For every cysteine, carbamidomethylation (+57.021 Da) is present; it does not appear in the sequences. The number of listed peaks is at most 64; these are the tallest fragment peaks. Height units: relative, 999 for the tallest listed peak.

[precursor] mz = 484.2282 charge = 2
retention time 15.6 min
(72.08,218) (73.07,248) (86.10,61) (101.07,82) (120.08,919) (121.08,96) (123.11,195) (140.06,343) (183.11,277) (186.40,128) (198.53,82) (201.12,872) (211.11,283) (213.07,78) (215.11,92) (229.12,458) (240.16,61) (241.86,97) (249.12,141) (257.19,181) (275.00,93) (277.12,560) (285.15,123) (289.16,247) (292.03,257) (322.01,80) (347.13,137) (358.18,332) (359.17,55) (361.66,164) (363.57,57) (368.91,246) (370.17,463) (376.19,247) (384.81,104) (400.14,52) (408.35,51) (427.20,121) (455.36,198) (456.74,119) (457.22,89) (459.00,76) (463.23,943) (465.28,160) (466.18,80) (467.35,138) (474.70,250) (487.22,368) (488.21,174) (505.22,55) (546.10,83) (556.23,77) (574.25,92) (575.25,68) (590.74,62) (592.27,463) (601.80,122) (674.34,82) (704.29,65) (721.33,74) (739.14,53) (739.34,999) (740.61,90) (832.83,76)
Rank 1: EVFESSGGR
ID confidence: 0.99
Other candidates: none found
Modifications: none; Elemental formula: C40H62N12O16; Calculated monoisotopic mass: 966.4407 Da
Fragment ions:
72.08  Imm-V
120.08  Imm-F
121.08  Imm-F M+1
201.12  a2
211.11  b2-H2O
215.11  y2-NH3
229.12  b2
277.12  int FE
289.16  y3
358.18  b3-H2O
359.17  y4-NH3
361.66  y7-NH3(2+)
370.17  y7(2+)
376.19  b3
463.23  y5
487.22  b4-H2O
574.25  b5-H2O
575.25  y6-NH3
592.27  b5
721.33  y7-H2O
739.34  y7

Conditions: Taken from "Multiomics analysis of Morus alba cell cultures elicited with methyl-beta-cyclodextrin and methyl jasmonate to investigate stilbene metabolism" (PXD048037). Organism of origin: Morus alba. Sample details: material: suspension culture cells; extract: total protein, phenol extraction, tryptic digest. Proteolysis was carried out with trypsin. Fragmentation was carried out by CID, with 6550 iFunnel Q-TOF LC/MS as the instrument.